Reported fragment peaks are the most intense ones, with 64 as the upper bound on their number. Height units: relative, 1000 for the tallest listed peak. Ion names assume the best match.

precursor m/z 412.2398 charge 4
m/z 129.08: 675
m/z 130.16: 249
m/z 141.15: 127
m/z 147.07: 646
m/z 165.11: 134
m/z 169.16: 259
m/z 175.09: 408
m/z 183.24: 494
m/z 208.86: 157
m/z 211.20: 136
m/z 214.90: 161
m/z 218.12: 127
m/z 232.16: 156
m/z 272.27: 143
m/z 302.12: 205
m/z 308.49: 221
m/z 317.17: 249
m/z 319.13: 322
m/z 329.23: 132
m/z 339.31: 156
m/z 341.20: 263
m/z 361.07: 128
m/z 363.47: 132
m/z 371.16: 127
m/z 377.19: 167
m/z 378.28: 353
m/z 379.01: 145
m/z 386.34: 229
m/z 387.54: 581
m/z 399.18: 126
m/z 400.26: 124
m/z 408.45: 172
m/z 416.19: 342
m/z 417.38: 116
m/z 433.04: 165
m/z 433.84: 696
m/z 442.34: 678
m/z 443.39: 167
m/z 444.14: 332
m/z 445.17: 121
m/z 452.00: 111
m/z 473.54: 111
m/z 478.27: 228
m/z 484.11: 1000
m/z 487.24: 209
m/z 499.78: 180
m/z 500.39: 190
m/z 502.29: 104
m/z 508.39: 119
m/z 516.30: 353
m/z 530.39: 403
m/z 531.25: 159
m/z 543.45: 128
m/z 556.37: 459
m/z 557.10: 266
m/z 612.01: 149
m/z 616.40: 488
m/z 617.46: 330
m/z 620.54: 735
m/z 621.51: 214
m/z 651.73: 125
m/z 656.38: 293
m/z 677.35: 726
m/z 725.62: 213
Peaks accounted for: 175.09: y1; 272.27: y2; 378.28: y6^2; 442.34: y7^2; 499.78: y8^2; 556.37: y9^2; 620.54: y10^2; 677.35: y11^2; 725.62: y12^2; 484.11: y12^3; 516.30: y13^3; 169.16: a2
Candidate sequences:
- VPPLKLDQPTERPR - firm
Modifications: none
Monoisotopic mass: 1644.9311 Da
Error: -0.6 ppm
Matched intensity: 31%
Bond coverage: 10 of 13
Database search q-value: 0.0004
Precursor neutral mass: 1644.930 Da

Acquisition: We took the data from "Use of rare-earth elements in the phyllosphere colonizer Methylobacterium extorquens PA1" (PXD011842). The biological source of the sample is Methylorubrum extorquens PA1. Recorded for this sample: strain: PA1; material: bacterial cells. Enzyme: trypsin. MS/MS on Orbitrap Fusion, fragmentation by HCD. The fragment scans are low resolution (about ±0.5 m/z).